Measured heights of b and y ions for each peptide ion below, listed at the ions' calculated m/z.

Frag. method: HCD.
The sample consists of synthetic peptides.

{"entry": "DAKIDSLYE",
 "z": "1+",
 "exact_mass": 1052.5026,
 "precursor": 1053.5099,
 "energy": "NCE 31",
 "peaks": [[311.12, 19, "y2"], [315.17, 47, "b3"], [428.25, 100, "b4"], [543.28, 66, "b5"], [630.31, 72, "b6"], [743.39, 56, "b7"], [867.45, 16, "y7"], [906.46, 27, "b8"]]}

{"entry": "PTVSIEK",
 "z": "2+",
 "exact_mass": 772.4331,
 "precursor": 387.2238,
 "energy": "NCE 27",
 "peaks": [[147.11, 23, "y1"], [199.11, 26, "b2"], [276.16, 19, "y2"], [298.18, 4, "b3"], [385.21, 10, "b4"], [389.24, 9, "y3"], [476.27, 32, "y4"], [498.29, 3, "b5"], [575.34, 63, "y5"], [627.33, 3, "b6"], [676.39, 100, "y6"]]}

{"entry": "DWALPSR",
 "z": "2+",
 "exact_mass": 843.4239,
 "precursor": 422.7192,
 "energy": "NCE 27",
 "peaks": [[175.12, 4, "y1"], [302.11, 31, "b2"], [359.20, 38, "y3"], [373.15, 16, "b3"], [472.29, 27, "y4"], [543.32, 100, "y5"]]}

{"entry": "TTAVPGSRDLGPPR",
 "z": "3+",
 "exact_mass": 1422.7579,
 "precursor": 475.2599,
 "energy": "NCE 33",
 "peaks": [[203.10, 6, "b2"], [274.14, 7, "b3"], [369.22, 1, "y3"], [426.25, 2, "y4"], [477.76, 4, "y9^2+"], [526.29, 100, "y10^2+"], [527.28, 8, "b6"], [539.33, 13, "y5"], [575.82, 15, "y11^2+"], [611.34, 54, "y12^2+"], [654.36, 1, "y6"], [661.86, 8, "y13^2+"]]}

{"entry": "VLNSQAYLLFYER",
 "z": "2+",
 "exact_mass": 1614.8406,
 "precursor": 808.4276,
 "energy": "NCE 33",
 "peaks": [[175.12, 32, "y1"], [213.16, 62, "b2"], [304.16, 13, "y2"], [327.20, 24, "b3"], [414.23, 11, "b4"], [467.22, 36, "y3"], [542.29, 4, "b5"], [613.33, 6, "b6"], [614.29, 63, "y4"], [727.38, 62, "y5"], [776.39, 2, "b7"], [840.46, 57, "y6"], [1003.52, 89, "y7"], [1074.56, 100, "y8"], [1202.62, 33, "y9"], [1289.65, 43, "y10"], [1403.70, 46, "y11"], [1516.78, 2, "y12"]]}

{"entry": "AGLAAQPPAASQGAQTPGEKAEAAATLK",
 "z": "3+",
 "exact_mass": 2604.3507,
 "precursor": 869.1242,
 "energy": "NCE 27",
 "peaks": [[242.15, 8, "b3"], [313.19, 10, "b4"], [384.22, 12, "b5"], [512.28, 15, "b6"], [593.33, 2, "y12^2+"], [609.34, 1, "b7"], [879.46, 3, "y18^2+"], [914.97, 2, "y19^2+"], [999.02, 9, "y21^2+"], [1047.54, 100, "y22^2+"], [1111.57, 3, "y23^2+"], [1147.09, 3, "y24^2+"], [1185.65, 3, "y12"]]}

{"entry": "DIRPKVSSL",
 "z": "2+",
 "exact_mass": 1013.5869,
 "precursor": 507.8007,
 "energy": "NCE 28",
 "peaks": [[132.10, 7, "y1"], [219.13, 22, "y2"], [229.12, 3, "b2"], [306.17, 10, "y3"], [355.22, 3, "b6^2+"], [385.22, 15, "b3"], [393.75, 8, "y7^2+"], [398.74, 8, "b7^2+"], [442.25, 11, "b8^2+"], [450.29, 100, "y8^2+"], [610.37, 11, "b5"], [630.38, 10, "y6"], [709.44, 26, "b6"], [786.48, 2, "y7"], [796.47, 11, "b7"]]}

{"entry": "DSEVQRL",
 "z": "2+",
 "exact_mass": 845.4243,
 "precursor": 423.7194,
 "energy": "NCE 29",
 "peaks": [[132.10, 3, "y1"], [203.07, 26, "b2"], [258.17, 3, "y4^2+"], [288.20, 23, "y2"], [332.11, 18, "b3"], [358.17, 2, "b6^2+"], [366.21, 3, "y6^2+"], [416.26, 76, "y3"], [431.18, 2, "b4"], [515.33, 100, "y4"], [644.37, 70, "y5"], [715.34, 2, "b6"], [731.40, 3, "y6"]]}

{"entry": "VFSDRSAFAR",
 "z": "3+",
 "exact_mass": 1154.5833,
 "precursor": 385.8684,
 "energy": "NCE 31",
 "peaks": [[175.12, 13, "y1"], [246.16, 2, "y2"], [247.14, 2, "b2"], [354.20, 23, "y6^2+"], [393.22, 3, "y3"], [411.71, 4, "y7^2+"], [455.23, 82, "y8^2+"], [455.72, 30, "b8^2+"], [464.26, 4, "y4"], [528.76, 100, "y9^2+"], [551.29, 12, "y5"]]}

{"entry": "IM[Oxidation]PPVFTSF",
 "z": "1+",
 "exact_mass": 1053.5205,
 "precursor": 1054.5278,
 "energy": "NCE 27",
 "peaks": [[261.13, 2, "b2"], [554.30, 2, "b5"], [697.36, 2, "y6"], [701.37, 4, "b6"], [794.41, 100, "y7"], [802.42, 2, "b7"], [889.45, 1, "b8"]]}

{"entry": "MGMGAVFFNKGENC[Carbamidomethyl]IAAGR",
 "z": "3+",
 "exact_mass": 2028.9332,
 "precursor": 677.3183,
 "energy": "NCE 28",
 "peaks": [[175.12, 5, "y1"], [189.07, 23, "b2"], [232.14, 5, "y2"], [303.18, 7, "y3"], [320.11, 7, "b3"], [374.21, 18, "y4"], [377.13, 3, "b4"], [448.17, 10, "b5"], [487.30, 5, "y5"], [538.27, 6, "y10^2+"], [547.24, 6, "b6"], [595.29, 22, "y11^2+"], [647.33, 8, "y6"], [668.82, 42, "y12^2+"], [694.31, 2, "b7"], [742.36, 100, "y13^2+"], [761.37, 9, "y7"], [772.33, 2, "b14^2+"], [791.89, 63, "y14^2+"], [827.41, 23, "y15^2+"], [855.92, 73, "y16^2+"], [890.41, 6, "y8"], [921.44, 18, "y17^2+"], [947.44, 26, "y9"], [949.95, 40, "y18^2+"], [1075.53, 5, "y10"], [1189.57, 7, "y11"], [1336.64, 2, "y12"], [1483.71, 2, "y13"]]}

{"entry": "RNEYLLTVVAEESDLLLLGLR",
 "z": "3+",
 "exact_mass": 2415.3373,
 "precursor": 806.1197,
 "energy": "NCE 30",
 "peaks": [[175.12, 82, "y1"], [345.22, 100, "y3"], [458.31, 24, "y4"], [571.39, 65, "y5"], [580.33, 24, "b10^2+"], [676.34, 29, "b5"], [684.48, 65, "y6"], [789.43, 29, "b6"], [890.47, 53, "b7"], [912.59, 29, "y8"], [989.54, 88, "b8"], [999.62, 71, "y9"], [1088.61, 59, "b9"], [1128.66, 29, "y10"], [1257.70, 65, "y11"], [1328.74, 24, "y12"]]}